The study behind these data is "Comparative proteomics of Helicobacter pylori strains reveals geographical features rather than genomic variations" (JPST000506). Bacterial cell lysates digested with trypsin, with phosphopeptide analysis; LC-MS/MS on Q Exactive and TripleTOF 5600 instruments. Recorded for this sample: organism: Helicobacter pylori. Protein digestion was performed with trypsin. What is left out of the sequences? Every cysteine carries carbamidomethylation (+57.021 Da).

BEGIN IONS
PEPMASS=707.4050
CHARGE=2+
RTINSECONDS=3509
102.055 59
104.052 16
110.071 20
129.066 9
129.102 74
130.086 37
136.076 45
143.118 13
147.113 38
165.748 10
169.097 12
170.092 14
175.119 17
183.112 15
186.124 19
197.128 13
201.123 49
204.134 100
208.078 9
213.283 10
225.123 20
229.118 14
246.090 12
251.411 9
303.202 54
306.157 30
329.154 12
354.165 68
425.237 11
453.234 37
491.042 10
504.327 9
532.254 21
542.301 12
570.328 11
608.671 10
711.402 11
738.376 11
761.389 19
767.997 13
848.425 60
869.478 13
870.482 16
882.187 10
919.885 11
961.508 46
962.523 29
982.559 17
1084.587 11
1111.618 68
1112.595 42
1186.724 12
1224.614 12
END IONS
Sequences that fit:
  RGDLVGISALEVGK (0.99)
Formula: C61H108N18O20
Calculated monoisotopic mass: 1412.7987 Da
Matched intensity: 38%
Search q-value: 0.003
Precursor neutral mass: 1412.795 Da
Residues whose order the peaks leave open: R1-D3, L4-I7, S8-A9
Assigned peaks: y1 147.113; y2 204.134; y3 303.202; b3 329.154; b7 711.402; b9 869.478; b10 982.559; b11 1111.618; y1-H2O 129.102; y1-NH3 130.086; y2-H2O 186.124; imm E 102.055